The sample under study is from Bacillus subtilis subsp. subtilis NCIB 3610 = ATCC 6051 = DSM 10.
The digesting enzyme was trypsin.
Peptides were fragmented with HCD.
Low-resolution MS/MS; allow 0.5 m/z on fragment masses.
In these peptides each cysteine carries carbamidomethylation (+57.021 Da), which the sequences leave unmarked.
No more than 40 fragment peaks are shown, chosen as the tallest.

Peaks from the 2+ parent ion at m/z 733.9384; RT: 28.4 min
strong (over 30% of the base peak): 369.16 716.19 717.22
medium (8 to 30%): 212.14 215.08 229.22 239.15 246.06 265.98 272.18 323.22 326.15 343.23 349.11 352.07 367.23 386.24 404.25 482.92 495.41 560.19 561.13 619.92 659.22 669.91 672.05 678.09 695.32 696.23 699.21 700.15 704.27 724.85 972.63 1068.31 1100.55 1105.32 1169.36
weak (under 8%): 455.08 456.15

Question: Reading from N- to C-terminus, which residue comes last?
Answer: Residue: lysine (K).

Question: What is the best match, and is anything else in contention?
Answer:
  KTHQSILVGVGTVK 0.99

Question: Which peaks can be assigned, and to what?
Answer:
ion	m/z
y2	246.06
y4	404.25
y6	560.19
y10	972.63
y11	1100.55
y13²⁺	669.91
b3	367.23
b4	495.41
b6	695.32
b9²⁺	482.92
y2-NH3	229.22
y4-H2O	386.24
b2-H2O	212.14
b3-H2O	349.11
precursor-H2O²⁺	724.85
y6+i	561.13

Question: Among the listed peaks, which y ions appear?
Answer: y2, y4, y6, y10, y11 and y13.